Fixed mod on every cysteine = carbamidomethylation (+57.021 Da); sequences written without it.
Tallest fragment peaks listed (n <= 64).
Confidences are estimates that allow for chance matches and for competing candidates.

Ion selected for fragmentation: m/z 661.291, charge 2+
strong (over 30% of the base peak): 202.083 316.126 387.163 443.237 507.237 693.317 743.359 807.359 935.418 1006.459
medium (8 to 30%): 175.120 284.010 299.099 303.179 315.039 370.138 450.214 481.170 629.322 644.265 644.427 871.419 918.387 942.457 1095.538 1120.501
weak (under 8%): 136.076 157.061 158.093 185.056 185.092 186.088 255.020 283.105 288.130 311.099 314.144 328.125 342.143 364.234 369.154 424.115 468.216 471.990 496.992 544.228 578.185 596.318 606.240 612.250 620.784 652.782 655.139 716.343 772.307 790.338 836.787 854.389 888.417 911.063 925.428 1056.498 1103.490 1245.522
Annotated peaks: [(175.120, "y1"), (303.179, "y2"), (450.214, "y3"), (507.237, "y4"), (693.317, "y5"), (807.359, "y6"), (935.418, "y7"), (468.216, "y7++"), (1006.459, "y8"), (1120.501, "y9"), (202.083, "b2"), (316.126, "b3"), (387.163, "b4"), (158.093, "y1-NH3"), (443.237, "y4-CH4SO"), (629.322, "y5-CH4SO"), (743.359, "y6-CH4SO"), (790.338, "y6-NH3"), (871.419, "y7-CH4SO"), (918.387, "y7-NH3"), (942.457, "y8-CH4SO"), (1056.498, "y9-CH4SO"), (185.056, "b2-NH3"), (299.099, "b3-NH3"), (369.154, "b4-H2O"), (370.138, "b4-NH3"), (288.130, "a3"), (652.782, "parent-NH3++"), (186.088, "internal NA")]
Rank 1: SNNAQNWGM[Oxidation]QR (0.99)
Mods: oxidation on M9
Calculated monoisotopic mass: 1320.5629 Da
Matched intensity: 77%
Cleavages seen: 9 of 10
Source protein: Bifunctional 3'-phosphoadenosine 5'-phosphosulfate synthase 1 (PAPSS1, O43252)
Location: 14-24
Neutral mass: 1320.567 Da
Stretches of unproven order: S1-N2

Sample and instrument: The biological material was derived from Homo sapiens. Fragmented by HCD.